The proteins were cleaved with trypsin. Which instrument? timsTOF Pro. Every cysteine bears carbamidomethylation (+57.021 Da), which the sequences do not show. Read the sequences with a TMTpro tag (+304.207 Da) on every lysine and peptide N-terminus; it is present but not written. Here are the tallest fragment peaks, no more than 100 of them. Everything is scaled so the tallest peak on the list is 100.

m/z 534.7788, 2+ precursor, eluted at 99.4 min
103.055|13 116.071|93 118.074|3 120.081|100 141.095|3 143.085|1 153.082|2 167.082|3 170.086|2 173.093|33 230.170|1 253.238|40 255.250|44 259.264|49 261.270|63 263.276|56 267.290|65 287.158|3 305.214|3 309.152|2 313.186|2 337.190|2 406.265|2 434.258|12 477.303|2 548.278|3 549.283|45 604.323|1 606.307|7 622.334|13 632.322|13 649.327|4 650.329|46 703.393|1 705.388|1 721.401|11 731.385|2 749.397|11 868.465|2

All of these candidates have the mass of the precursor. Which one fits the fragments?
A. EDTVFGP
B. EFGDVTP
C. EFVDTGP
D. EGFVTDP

(A)

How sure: almost certain
Peak identities: {"y1": 116.071, "immonium F": 120.081, "y2": 173.093, "intact tag": 305.214, "a1": 406.265, "b1": 434.258, "b2": 549.283, "a3": 622.334, "b3-H2O": 632.322, "b3": 650.329, "a4": 721.401, "b4-H2O": 731.385, "b4": 749.397}